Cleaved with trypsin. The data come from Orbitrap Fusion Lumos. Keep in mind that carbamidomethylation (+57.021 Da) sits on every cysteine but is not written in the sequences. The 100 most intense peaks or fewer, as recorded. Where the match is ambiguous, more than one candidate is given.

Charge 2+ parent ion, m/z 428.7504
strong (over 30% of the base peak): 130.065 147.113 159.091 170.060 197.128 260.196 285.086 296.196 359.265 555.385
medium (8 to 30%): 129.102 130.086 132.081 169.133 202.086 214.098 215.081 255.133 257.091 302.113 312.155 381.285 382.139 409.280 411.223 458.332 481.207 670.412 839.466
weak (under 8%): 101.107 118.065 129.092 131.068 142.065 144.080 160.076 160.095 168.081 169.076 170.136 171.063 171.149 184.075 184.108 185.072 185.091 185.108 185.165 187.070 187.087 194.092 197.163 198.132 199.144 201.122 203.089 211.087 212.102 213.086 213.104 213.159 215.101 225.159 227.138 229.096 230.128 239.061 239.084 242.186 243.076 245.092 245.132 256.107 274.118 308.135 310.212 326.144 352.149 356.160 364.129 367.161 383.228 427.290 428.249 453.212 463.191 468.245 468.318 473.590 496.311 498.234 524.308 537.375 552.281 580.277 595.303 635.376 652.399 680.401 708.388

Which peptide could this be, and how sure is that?
1) WDPVVLK [99%]

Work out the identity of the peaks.
147.113 -> y1, 260.196 -> y2, 359.265 -> y3, 458.332 -> y4, 555.385 -> y5, 670.412 -> y6, 302.113 -> b2, 498.234 -> b4, 129.102 -> y1-H2O, 130.086 -> y1-NH3, 242.186 -> y2-H2O, 652.399 -> y6-H2O, 274.118 -> a2, 296.196 -> internal-PVV, 312.155 -> internal-DPV, 409.280 -> internal-PVVL, 411.223 -> internal-DPVV, 101.107 -> K immonium, 159.091 -> W immonium, 160.095 -> W immonium M+1

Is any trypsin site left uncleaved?
Zero.

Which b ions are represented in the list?
b2 and b4.

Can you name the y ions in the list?
y1, y2, y3, y4, y5 and y6.

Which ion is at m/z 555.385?
The signal at m/z 555.385 is annotated y5: the last 5 residues (PVVLK), charge 1+.